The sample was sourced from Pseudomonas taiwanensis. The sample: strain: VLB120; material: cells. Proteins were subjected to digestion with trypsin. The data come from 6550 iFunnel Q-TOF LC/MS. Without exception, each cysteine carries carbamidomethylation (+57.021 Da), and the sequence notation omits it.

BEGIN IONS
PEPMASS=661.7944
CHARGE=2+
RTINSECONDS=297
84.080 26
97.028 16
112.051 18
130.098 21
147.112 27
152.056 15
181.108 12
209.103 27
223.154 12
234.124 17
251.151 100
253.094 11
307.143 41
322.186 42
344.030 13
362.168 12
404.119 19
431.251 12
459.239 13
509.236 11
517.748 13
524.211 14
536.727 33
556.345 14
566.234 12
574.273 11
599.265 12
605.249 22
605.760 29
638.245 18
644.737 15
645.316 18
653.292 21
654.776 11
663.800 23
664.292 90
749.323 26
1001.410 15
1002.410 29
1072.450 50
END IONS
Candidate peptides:
  LHAHDEANQCK (confidence 0.99)
Calculated mass: 1321.5833 Da | Error: -6.9 ppm | Explained intensity: 51% | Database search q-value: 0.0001 | Species: Pseudomonas taiwanensis | Measured neutral mass: 1321.574 Da
Assigned peaks: [(251.151, "b2"), (1072.450, "y9"), (322.186, "b3"), (307.143, "y2"), (536.727, "y9^2"), (147.112, "y1"), (209.103, "HA internal"), (84.080, "Imm-K-17"), (749.323, "y6"), (605.249, "y10^2"), (653.292, "parent-17^2"), (1001.410, "y8"), (223.154, "a2"), (181.108, "HA-28 internal"), (574.273, "b5"), (253.094, "HD internal")]